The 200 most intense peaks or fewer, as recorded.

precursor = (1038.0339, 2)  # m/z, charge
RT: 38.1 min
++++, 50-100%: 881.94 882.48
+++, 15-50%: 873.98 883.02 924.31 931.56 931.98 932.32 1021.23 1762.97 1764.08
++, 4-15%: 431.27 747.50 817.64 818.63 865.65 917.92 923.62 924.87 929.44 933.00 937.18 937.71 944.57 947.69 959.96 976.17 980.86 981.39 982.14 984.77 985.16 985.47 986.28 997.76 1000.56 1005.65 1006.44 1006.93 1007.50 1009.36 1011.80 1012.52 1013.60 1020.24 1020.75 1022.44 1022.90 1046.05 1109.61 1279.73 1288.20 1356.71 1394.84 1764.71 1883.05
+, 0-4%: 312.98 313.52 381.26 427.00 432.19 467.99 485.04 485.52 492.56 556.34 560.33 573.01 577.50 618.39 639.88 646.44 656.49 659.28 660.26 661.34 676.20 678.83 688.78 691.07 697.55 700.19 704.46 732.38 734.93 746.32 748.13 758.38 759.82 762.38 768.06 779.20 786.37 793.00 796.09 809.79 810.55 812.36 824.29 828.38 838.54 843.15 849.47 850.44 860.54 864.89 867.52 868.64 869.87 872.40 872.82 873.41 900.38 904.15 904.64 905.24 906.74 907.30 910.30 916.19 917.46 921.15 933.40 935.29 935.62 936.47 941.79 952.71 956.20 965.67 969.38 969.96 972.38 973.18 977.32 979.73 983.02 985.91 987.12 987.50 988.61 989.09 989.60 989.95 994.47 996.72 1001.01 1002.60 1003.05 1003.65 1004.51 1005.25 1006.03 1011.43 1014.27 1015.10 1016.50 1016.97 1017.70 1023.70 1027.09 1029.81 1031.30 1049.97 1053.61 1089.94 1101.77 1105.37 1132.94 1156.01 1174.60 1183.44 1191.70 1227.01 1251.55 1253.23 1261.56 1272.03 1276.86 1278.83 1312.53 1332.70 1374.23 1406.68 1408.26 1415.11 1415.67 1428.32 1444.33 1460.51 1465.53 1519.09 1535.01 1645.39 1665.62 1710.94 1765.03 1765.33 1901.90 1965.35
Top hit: NVVPMQQSSVTSASLDKQR (high)
Modified residues: none; Molecular formula: C85H147N27O31S; Calculated mass: 2074.0477 Da; Backbone bonds with an ion: 9 of 18; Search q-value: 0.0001; Measured neutral mass: 2074.053 Da; Order not shown by the fragments: P4-M5, S8-V10, A13-D16, K17-R19
Fragment assignments:
881.94 → y16++
1764.08 → y16 M+1
931.56 → y17++
1762.97 → y16
1005.65 → y9
981.39 → y18++
817.64 → y7
431.27 → y3
818.63 → y7 M+1
1883.05 → b18-H2O
904.64 → y8
988.61 → y9-NH3
1278.83 → y12
1535.01 → y14
1053.61 → b10-NH3
432.19 → y3 M+1

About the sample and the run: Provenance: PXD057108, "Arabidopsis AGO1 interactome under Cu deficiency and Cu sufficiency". The material is from Arabidopsis thaliana. Conditions of this sample: strain: Col-0; material: seedlings; time: 12 days growth; extract: Strep-Tactin affinity purification of TST-AGO1 complexes. Protease used: trypsin. Acquired on Orbitrap Fusion with CID. MS2 resolution: low (0.5 m/z tolerance).